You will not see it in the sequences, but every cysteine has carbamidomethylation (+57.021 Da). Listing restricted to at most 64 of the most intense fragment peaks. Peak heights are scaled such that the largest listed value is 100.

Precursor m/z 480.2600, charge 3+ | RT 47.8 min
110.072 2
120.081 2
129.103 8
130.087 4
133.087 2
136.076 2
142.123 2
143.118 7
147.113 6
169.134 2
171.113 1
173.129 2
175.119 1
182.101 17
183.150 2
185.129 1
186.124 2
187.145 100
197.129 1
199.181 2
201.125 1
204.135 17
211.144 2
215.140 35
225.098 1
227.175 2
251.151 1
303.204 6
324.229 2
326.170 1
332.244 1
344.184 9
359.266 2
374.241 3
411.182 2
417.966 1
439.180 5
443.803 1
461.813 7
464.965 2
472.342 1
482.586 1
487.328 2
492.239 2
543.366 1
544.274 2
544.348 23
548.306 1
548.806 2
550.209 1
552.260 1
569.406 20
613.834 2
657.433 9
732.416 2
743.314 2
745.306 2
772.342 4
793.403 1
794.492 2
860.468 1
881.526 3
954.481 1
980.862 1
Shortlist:
1. (+42.01)-IECISHIGLAVGK, 90%
Mods: acetylation on the N-terminus
Molecular formula: C63H107N17O19S
Explained intensity: 24%
Bonds covered: 9 of 12
Protein: Ran-binding protein 6 (RANBP6, O60518)
Location: 566-578
Measured neutral mass: 1437.758 Da
Peak annotations: 544.348 is y6+; 204.135 is y2+; 657.433 is y7+; 129.103 is y1-H2O+; 147.113 is y1+; 303.204 is y3+; 130.087 is y1-NH3+; 374.241 is y4+; 881.526 is y9+; 186.124 is y2-H2O+; 110.072 is imm(H); 794.492 is y8+; 487.328 is y5+

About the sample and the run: Origin (species): Homo sapiens. Tandem mass spectra were obtained by HCD.